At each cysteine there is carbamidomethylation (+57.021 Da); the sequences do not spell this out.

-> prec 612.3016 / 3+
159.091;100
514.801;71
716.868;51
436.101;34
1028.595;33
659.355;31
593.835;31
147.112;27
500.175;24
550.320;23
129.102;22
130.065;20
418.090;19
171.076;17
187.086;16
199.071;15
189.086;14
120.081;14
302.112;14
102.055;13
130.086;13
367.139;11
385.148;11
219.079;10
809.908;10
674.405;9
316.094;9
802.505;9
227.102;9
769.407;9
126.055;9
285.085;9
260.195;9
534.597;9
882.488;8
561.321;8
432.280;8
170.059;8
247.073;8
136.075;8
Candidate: ESWDMSAPEKIETAIK - confident, 99%
Modifications: none
Formula: C80H127N19O28S
Calculated mass: 1833.8819 Da
Mass error: +0.6 ppm
Cleavages seen: 12 of 15
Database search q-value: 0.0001
Neutral mass: 1833.883 Da
Annotation: 147.112 = y1 +K, 260.195 = y2 +I, 432.280 = y4 +TA, 561.321 = y5 +E, 674.405 = y6 +I, 802.505 = y7 +K, 1028.595 = y9 +PE, 514.801 = y9(2+), 550.320 = y10(2+) +A, 593.835 = y11(2+) +S, 659.355 = y12(2+) +M, 716.868 = y13(2+) +D, 809.908 = y14(2+) +W, 129.102 = y1-18, 130.086 = y1-17, 199.071 = b2-18, 385.148 = b3-18, 500.175 = b4-18, 102.055 = a1, 189.086 = a2, 219.079 = int MS, 227.102 = int PE, 247.073 = int DM, 302.112 = int WD, 159.091 = immonium W

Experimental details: Taxon: Marchantia polymorpha. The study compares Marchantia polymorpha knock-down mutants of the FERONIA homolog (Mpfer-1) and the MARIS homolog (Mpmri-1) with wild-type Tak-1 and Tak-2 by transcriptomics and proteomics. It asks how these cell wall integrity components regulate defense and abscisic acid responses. Conditions of this sample: run type: fraction series; material: thallus with rhizoids; pooled conditions: Tak-1, Tak-2, Mpfer-1, Mpmri-1; extract: strong cation exchange fractionation; fraction: SCX fraction 7. Proteolytic enzyme: trypsin. Precursors were fragmented using HCD; instrument: Q Exactive Plus.